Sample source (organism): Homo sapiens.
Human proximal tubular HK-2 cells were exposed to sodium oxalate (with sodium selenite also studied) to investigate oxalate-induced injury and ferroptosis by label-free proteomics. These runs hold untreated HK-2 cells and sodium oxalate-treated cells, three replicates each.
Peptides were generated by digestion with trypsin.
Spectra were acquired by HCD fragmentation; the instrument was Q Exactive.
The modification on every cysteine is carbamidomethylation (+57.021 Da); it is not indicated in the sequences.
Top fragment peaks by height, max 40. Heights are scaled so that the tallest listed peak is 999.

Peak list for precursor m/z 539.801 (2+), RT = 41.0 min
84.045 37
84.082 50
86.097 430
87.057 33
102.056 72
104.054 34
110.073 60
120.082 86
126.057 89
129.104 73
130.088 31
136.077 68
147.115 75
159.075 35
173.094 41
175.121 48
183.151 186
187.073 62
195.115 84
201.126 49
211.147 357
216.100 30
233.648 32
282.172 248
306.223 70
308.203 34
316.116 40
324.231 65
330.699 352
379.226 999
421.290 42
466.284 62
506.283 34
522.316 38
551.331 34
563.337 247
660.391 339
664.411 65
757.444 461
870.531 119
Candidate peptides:
1) ADEVLFTGVK (speculative)
Precursor neutral mass: 1077.587 Da
Marked peaks:
84.045 37 "immonium E-H2O"
84.082 50 "immonium K-NH3"
86.097 430 "immonium L/I"
87.057 33 "?"
102.056 72 "immonium E"
104.054 34 "?"
110.073 60 "?"
120.082 86 "immonium F"
126.057 89 "?"
129.104 73 "y1-H2O"
130.088 31 "y1-NH3"
136.077 68 "?"
147.115 75 "y1"
159.075 35 "a2"
173.094 41 "?"
175.121 48 "?"
183.151 186 "?"
187.073 62 "b2"
195.115 84 "?"
201.126 49 "?"
211.147 357 "?"
216.100 30 "?"
233.648 32 "?"
282.172 248 "?"
306.223 70 "?"
308.203 34 "?"
316.116 40 "b3"
324.231 65 "?"
330.699 352 "?"
379.226 999 "?"
421.290 42 "?"
466.284 62 "?"
506.283 34 "?"
522.316 38 "?"
551.331 34 "?"
563.337 247 "?"
660.391 339 "?"
664.411 65 "y6"
757.444 461 "?"
870.531 119 "?"